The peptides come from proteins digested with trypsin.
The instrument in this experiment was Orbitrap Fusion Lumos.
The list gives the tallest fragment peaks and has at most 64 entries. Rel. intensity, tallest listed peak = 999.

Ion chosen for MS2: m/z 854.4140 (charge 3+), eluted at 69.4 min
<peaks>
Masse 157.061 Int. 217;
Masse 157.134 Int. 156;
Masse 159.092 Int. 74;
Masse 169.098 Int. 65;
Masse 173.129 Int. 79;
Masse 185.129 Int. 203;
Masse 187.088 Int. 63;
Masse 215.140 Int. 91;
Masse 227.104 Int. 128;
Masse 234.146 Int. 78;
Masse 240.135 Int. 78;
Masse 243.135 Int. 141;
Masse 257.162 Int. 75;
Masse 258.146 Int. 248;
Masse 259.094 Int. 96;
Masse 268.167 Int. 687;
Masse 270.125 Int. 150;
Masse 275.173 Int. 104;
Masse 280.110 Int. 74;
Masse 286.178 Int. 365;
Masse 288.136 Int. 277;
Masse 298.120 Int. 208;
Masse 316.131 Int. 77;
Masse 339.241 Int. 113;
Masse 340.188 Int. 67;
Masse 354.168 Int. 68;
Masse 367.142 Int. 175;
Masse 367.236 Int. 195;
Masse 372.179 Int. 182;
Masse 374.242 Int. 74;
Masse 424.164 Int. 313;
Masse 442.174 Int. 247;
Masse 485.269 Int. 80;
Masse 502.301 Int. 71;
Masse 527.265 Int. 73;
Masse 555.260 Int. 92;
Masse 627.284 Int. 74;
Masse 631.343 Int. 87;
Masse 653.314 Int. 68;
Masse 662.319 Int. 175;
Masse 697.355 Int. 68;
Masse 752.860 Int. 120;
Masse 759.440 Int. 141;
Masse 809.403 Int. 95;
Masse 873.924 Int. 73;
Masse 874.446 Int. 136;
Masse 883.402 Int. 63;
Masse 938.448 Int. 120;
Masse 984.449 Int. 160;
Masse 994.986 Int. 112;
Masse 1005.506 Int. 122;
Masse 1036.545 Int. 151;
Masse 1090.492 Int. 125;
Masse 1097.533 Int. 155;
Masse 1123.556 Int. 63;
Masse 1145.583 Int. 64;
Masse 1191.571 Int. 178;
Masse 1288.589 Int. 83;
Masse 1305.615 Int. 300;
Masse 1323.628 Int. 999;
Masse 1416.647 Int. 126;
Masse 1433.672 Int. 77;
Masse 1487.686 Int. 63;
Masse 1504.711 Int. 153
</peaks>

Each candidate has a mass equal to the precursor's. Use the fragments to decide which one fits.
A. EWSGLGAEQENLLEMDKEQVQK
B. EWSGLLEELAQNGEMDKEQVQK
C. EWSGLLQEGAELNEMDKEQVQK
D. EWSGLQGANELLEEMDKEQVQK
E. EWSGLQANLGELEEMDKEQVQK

B, that is, EWSGLLEELAQNGEMDKEQVQK. Matched b and y fragment ions: 10 for A, 18 for B, 11 for C, 10 for D and 10 for E.

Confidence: very strong, 99%
Matched peaks: 159.09 = immonium W | 257.16 = y2-H2O | 258.15 = y2-NH3 | 275.17 = y2 | 288.14 = a2 | 298.12 = b2-H2O | 316.13 = b2 | 354.17 = int LEE-H2O | 372.18 = int LEE | 374.24 = y3 | 442.17 = b4-H2O | 485.27 = y4-NH3 | 502.30 = y4 | 555.26 = b5-H2O | 631.34 = y5 | 653.31 = y11 2+ | 752.86 = y13 2+ | 759.44 = y6 | 809.40 = y14 2+ | 873.92 = y15 2+ | 938.45 = y16 2+ | 994.99 = y17 2+ | 1005.51 = y8 | 1123.56 = y20 2+ | 1191.57 = y10 | 1288.59 = y11-NH3 | 1305.62 = y11 | 1416.65 = y12-NH3 | 1433.67 = y12 | 1487.69 = y13-NH3 | 1504.71 = y13
Looks chimeric with: ALTVPELTQQMFDSK, 2+, precursor 854.44. Ions: 185.13 = b2 | 234.15 = y2 | 286.18 = b3 | 627.28 = y5 | 883.40 = y7 | 984.45 = y8 | 1097.53 = y9 | 1323.63 = y11